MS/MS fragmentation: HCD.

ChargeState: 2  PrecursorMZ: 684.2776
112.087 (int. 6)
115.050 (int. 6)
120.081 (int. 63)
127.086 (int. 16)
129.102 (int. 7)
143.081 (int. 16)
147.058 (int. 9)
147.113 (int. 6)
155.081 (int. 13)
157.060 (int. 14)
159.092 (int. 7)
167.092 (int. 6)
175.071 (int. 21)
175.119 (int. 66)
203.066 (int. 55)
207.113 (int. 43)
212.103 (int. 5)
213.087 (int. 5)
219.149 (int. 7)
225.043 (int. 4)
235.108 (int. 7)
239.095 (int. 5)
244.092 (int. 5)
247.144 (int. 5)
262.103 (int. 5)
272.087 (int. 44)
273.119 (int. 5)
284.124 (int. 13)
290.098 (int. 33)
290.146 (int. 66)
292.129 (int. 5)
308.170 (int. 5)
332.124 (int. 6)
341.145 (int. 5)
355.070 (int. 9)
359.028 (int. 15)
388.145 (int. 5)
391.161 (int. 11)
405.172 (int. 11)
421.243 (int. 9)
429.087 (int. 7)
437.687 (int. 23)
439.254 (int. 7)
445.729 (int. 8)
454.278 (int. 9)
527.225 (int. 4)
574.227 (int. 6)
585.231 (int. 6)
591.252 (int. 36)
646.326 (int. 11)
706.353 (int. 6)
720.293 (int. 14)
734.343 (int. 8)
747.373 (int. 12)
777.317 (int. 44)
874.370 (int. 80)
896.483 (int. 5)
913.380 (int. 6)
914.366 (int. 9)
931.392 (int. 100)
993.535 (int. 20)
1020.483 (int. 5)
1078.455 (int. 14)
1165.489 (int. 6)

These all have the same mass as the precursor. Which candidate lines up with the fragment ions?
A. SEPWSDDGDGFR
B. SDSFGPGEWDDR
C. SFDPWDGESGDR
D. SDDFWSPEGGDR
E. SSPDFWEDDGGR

Pick B, SDSFGPGEWDDR. Matched b and y ions: 2 for A, 11 for B, 3 for C, 4 for D and 3 for E.

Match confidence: near certain
Marked peaks: imm R-NH3 at 112.087; imm F at 120.081; int(GP-CO) at 127.086; int(GP) at 155.081; imm W at 159.092; a2 at 175.071; y1 at 175.119; b2 at 203.066; int(SF-CO) at 207.113; int(GPG) at 212.103; int(SF) at 235.108; a3 at 262.103; b3-H2O at 272.087; y2-NH3 at 273.119; int(PGE) at 284.124; b3 at 290.098; y2 at 290.146; int(SFG) at 292.129; int(GPGE) at 341.145; y3-NH3 at 388.145; y3 at 405.172; y7 2+ at 437.687; y4-NH3 at 574.227; int(PGEWD) at 585.231; y5 at 720.293; y7 at 874.370; y8-H2O at 913.380; y8-NH3 at 914.366; y8 at 931.392; y9 at 1078.455; y10 at 1165.489